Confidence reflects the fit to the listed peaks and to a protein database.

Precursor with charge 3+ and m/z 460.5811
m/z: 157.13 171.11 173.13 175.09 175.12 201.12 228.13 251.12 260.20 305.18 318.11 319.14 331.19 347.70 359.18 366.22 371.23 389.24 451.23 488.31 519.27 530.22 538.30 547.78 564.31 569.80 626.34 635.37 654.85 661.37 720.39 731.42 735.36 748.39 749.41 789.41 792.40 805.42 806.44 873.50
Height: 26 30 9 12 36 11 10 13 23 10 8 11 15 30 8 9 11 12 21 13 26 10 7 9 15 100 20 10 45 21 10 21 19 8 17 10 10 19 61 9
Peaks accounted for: 175.12 is y1 +R; 538.30 is y4 +VYT; 347.70 is y5²⁺ +R; 519.27 is y8²⁺ +DLD; 569.80 is y9²⁺ +T; 626.34 is y10²⁺ +I; 654.85 is y11²⁺ +G; 792.40 is y6-NH3
Candidate sequences: {"AGITDLDRVYTR": "very strong, 99%"}
Molecular formula: C59H98N18O20
Error: +0.7 ppm
Bond coverage: 7 of 11
Source protein: Fructose-1,6-bisphosphatase (glpX, Q5LSN4)
Taxon: Ruegeria pomeroyi
Measured neutral mass: 1378.721 Da
Order not fixed by the main ion series: D5-D7, V9-T11
Probably co-isolated: IGNFVEIK [z=2] - 171.11 is b2; 260.20 is y2; 389.24 is y3; 488.31 is y4; 635.37 is y5; 749.41 is y6; 806.44 is y7

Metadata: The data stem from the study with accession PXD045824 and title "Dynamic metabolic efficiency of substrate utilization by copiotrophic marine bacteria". The study covers Alteromonas macleodii and Ruegeria pomeroyi DSS-3. Recorded for this sample: strain: DSS-3; material: cells; medium: acetate. Proteins were proteolysed with trypsin. Instrument of acquisition: Orbitrap Fusion.